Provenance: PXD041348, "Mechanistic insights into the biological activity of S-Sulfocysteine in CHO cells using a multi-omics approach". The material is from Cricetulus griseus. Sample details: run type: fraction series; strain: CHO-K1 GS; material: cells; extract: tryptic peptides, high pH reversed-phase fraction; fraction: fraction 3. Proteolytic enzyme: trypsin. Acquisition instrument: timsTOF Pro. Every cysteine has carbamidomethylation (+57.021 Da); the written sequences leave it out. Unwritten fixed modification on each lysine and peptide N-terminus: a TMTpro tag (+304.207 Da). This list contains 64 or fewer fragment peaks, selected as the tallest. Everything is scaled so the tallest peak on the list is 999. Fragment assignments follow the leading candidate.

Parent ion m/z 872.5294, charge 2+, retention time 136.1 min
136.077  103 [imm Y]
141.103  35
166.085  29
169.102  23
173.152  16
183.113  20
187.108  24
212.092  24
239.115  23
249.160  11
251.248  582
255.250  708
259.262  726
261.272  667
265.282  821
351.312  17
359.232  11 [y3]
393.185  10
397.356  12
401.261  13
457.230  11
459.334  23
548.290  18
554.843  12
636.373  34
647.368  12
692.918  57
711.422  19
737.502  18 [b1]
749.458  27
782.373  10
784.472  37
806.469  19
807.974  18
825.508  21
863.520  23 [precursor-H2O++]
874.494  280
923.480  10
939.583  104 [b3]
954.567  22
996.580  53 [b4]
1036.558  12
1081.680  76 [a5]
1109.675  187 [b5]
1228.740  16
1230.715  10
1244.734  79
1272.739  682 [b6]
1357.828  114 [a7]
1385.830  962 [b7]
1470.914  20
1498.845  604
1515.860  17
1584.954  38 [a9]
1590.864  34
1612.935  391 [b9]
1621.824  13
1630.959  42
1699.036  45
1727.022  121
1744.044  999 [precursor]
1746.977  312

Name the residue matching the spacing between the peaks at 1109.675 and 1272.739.
The match is tyrosine (Y): gap 163.064, residue mass 163.063.

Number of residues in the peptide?
Peptide length = 10 residues.

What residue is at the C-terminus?
It is leucine or isoleucine (L/I).

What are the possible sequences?
1) KSDGIYIINL | 0.98

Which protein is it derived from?
Small ribosomal subunit protein uS2 (Rpsa, P38982), residues 42 to 51; it is shared, with other genes numbering 2.

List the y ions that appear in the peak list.
y3.